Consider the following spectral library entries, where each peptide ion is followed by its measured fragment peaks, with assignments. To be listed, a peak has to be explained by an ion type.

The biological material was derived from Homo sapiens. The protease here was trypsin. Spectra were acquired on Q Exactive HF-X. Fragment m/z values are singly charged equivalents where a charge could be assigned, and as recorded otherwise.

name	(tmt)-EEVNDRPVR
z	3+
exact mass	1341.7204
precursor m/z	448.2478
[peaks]
102.055|0.08 [imm. E],
112.087|0.24 [imm. R-NH3],
157.109|0.06 [y1-H2O],
158.093|0.30 [y1-NH3],
175.120|1.00 [y1],
230.171|0.58 [intact tag],
359.214|0.11 [b1],
371.241|0.23 [y3],
460.261|0.06 [a2],
488.257|0.24 [b2],
527.343|0.20 [y4],
587.325|0.06 [b3],
738.407|0.68 [y6-H2O],
855.481|0.10 [y7],
1342.731|0.41 [parent]
Confidence in the match: 0.99

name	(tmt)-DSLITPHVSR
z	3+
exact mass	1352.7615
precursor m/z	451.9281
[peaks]
110.071|0.35 [imm. H],
158.093|0.05 [y1-NH3],
175.119|0.24 [y1],
230.171|1.00 [intact tag],
249.643|0.13 [y4^2+],
262.152|0.04 [y2],
298.170|0.06 [y5^2+],
345.198|0.04 [b1],
361.220|0.12 [y3],
404.235|0.04 [a2],
432.230|0.22 [b2],
498.279|0.12 [y4],
517.320|0.14 [a3],
545.314|0.34 [b3],
578.308|0.03 [y5-NH3],
595.332|0.18 [y5],
630.404|0.10 [a4],
658.399|0.09 [b4]
Confidence in the match: 0.99

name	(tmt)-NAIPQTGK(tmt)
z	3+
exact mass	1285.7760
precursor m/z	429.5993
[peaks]
101.071|0.05 [imm. Q],
230.171|0.44 [intact tag],
316.219|0.04 [a1],
322.701|0.03 [y4-H2O^2+],
344.214|0.41 [b1],
376.277|0.26 [y1],
387.256|0.34 [a2],
415.251|1.00 [b2],
433.298|0.32 [y2],
500.341|0.15 [a3],
528.336|0.38 [b3],
534.347|0.33 [y3],
645.378|0.12 [y4-NH3],
662.406|0.04 [y4],
742.430|0.04 [y5-NH3],
926.556|0.14 [y7-NH3]
Confidence in the match: 0.99

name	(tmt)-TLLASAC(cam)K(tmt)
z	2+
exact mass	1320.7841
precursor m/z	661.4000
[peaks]
230.171|1.00 [intact tag],
303.224|0.06 [a1],
331.219|0.19 [b1],
376.277|0.37 [y1],
416.308|0.04 [a2],
426.292|0.05 [b2-H2O],
444.303|0.17 [b2],
536.308|0.07 [y2],
557.387|0.12 [b3],
607.344|0.04 [y3],
628.424|0.07 [b4],
694.377|0.07 [y4],
715.458|0.04 [b5],
765.415|0.09 [y5],
878.500|0.05 [y6],
991.584|0.04 [y7]
Confidence in the match: 0.99